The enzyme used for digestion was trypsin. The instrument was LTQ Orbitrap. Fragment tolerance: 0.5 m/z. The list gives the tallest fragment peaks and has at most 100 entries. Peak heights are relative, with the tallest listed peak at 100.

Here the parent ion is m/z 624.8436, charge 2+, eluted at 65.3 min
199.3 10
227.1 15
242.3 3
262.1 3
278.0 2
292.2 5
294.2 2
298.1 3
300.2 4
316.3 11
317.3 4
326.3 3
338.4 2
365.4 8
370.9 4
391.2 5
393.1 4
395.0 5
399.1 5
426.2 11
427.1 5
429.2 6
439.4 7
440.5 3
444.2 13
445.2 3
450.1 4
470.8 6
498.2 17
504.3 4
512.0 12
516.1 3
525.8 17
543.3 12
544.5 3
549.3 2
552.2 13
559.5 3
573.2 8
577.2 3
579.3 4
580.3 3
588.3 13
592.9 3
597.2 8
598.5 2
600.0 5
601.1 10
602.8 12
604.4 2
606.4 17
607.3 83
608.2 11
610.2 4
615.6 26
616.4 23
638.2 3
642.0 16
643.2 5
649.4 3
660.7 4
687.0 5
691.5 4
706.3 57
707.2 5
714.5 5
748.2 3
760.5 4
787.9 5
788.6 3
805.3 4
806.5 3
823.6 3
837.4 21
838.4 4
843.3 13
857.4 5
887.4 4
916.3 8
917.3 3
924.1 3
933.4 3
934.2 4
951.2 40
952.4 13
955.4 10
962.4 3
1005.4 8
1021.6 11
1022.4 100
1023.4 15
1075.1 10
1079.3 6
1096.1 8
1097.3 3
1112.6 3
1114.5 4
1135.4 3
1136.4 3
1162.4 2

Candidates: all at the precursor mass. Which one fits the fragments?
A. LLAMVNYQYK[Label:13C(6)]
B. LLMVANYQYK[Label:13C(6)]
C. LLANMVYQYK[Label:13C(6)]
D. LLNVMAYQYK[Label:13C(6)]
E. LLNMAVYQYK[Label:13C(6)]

C, which is LLANMVYQYK[Label:13C(6)]. b and y ion matches: 14 for A, 11 for B, 16 for C, 12 for D and 13 for E.

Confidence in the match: very high, 99%
Fragment matches: y2 (316.3), y3 (444.2), y4 (607.3), y5 (706.3), y6 (837.4), y7 (951.2), y8 (1022.4), y8^2 (512.0), b2 (227.1), b5 (543.3), b7 (805.3), y3-18 (426.2), b8-17 (916.3), a2 (199.3), prec-18^2 (615.6), y3 isotope (445.2), y4 isotope (608.2), y5 isotope (707.2), y6 isotope (838.4), b8-17 isotope (917.3), y8 isotope (1023.4)